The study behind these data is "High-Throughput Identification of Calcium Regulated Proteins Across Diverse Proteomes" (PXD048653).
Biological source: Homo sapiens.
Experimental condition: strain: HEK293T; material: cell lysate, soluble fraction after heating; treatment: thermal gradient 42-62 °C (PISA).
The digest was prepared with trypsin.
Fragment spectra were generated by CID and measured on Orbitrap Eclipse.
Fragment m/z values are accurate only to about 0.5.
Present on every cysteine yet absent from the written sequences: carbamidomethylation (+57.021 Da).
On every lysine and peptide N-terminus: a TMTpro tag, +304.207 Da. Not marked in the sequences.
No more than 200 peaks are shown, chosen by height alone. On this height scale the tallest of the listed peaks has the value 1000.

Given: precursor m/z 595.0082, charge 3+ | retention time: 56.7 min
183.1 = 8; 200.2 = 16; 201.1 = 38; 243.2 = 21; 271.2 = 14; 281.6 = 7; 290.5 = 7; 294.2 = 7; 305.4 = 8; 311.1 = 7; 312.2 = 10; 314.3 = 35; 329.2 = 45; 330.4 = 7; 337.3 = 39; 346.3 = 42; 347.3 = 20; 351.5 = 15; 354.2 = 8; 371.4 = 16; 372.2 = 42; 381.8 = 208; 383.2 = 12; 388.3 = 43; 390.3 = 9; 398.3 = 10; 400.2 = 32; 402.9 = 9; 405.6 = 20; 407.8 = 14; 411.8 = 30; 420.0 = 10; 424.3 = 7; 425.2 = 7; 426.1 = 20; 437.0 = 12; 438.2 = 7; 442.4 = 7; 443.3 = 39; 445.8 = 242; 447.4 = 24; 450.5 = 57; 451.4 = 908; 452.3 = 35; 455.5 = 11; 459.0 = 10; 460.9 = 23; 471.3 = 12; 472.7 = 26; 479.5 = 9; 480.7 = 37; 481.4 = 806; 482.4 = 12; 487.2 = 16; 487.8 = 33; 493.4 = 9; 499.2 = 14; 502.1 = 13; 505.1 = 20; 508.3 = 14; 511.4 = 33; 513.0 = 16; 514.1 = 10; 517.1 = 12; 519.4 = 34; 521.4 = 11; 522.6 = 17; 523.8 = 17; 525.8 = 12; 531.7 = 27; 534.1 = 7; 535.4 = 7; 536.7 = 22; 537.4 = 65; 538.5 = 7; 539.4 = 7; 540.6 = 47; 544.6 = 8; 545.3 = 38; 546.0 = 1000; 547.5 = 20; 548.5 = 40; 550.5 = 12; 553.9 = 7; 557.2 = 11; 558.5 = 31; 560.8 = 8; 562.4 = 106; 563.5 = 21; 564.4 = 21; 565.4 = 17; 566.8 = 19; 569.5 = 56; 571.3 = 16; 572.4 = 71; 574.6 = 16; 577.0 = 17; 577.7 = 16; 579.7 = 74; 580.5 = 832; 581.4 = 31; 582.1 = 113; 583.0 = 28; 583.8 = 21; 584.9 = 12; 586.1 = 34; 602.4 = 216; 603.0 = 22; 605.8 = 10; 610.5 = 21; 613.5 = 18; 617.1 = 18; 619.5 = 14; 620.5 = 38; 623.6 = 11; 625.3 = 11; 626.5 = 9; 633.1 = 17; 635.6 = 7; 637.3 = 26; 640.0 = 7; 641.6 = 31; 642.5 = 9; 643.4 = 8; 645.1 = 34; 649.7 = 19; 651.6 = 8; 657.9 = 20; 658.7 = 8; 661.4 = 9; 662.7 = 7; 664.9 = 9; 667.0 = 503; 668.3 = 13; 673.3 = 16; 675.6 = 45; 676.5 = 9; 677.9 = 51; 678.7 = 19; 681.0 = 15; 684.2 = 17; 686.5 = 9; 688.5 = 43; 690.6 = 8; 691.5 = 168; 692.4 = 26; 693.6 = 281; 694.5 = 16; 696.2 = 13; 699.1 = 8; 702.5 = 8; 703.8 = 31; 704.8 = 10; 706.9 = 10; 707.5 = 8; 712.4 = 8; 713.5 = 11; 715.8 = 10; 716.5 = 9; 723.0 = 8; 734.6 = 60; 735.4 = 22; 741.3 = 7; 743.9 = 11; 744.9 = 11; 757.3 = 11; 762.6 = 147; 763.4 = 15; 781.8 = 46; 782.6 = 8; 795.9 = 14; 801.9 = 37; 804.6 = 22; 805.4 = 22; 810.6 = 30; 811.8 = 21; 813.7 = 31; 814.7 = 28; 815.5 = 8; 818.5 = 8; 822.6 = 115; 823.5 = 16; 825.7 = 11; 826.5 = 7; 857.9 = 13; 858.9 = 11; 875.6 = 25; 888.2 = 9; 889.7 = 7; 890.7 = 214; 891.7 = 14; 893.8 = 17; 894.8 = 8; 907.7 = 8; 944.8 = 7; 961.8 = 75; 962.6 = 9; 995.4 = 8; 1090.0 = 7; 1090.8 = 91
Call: DVTAAQAELEK
Match probability: 0.99
Modified residues: only the fixed ones | Molecular formula: C65[13C]14H133N15[15N]4O26 | Error: +0.4 ppm | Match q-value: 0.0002 | Source protein: CDK5 regulatory subunit-associated protein 2 (CDK5RAP2, Q96SN8) | Residues: 170-180 | Taxon: Homo sapiens
Peak labels: b5++ 381.8; b6++ 445.8; y5++ 447.4; y1 451.4; y1 iso1 452.3; b7++ 481.4; b2 519.4; b8++ 546.0; y2-H2O 562.4; y2 580.5; y2 iso1 581.4; b9++ or b3-H2O 602.4; b3 620.5; b10++ 667.0; y3-H2O 675.6; y3-H2O iso1 676.5; b4 691.5; b4 iso1 692.4; y3 693.6; y3 iso1 694.5; b5 762.6; b5 iso1 763.4; y4-H2O 804.6; y4 822.6; y4 iso1 823.5; b6 890.7; b6 iso1 891.7; b7 961.8; b8 1090.8